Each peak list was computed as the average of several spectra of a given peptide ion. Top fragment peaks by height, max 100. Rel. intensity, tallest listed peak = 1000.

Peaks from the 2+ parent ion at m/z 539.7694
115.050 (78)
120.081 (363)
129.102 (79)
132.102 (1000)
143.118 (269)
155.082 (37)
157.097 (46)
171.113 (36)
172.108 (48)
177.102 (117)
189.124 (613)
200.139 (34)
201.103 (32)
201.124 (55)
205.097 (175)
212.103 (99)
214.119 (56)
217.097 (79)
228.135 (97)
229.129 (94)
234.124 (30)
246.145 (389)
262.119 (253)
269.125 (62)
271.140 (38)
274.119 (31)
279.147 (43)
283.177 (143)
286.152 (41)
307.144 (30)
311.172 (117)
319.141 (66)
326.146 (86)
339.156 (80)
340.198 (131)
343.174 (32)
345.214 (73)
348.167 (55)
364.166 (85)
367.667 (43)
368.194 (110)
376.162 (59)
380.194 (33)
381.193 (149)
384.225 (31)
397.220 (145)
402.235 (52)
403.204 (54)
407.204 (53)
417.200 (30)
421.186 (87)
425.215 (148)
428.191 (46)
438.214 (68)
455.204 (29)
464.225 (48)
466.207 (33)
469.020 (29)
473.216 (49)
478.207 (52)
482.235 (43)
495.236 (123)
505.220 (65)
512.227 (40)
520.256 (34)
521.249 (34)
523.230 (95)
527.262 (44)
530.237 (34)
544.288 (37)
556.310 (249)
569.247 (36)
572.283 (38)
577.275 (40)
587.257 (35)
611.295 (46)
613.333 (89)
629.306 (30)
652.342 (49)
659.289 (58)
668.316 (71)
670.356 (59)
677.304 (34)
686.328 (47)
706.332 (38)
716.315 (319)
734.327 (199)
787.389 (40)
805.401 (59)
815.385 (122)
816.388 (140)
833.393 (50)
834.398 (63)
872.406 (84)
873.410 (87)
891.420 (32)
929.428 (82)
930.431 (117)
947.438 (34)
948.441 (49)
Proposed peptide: FGGFGGPGGVGGL, secure, 99%
Mods: none; Elemental formula: C50H71N13O14; Protein: Keratin, type II cytoskeletal 2 epidermal (KRT2, P35908); Location: 123-135; Organism: Homo sapiens; Order not fixed by the main ion series: F1-G2, P7-G8
Fragment matches: 132.102 is y1 +L; 189.124 is y2 +G; 246.145 is y3 +G; 345.214 is y4 +V; 402.235 is y5 +G; 556.310 is y7 +PG; 613.333 is y8 +G; 670.356 is y9 +G; 205.097 is b2 +FG; 262.119 is b3 +G; 466.207 is b5 +FG; 523.230 is b6 +G; 677.304 is b8 +PG; 734.327 is b9 +G; 833.393 is b10 +V; 947.438 is b12 +GG; 171.113 is y2-H2O; 228.135 is y3-H2O; 505.220 is b6-H2O; 659.289 is b8-H2O; 716.315 is b9-H2O; 815.385 is b10-H2O; 872.406 is b11-H2O; 929.428 is b12-H2O; 177.102 is a2; 234.124 is a3; 438.214 is a5; 495.236 is a6; 706.332 is a9; 805.401 is a10; 115.050 is internal GG; 129.102 is internal GV-CO; 155.082 is internal GP; 157.097 is internal GV; 212.103 is internal GGP; 214.119 is internal GGV; 269.125 is internal GGPG; 271.140 is internal GGVG; 311.172 is internal PGGV; 319.141 is internal GGFG; 368.194 is internal PGGVG; 425.215 is internal PGGVGG; 120.081 is imm. F; 873.410 is b11-H2O+i

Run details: Organism: Homo sapiens. Fragmentation = HCD.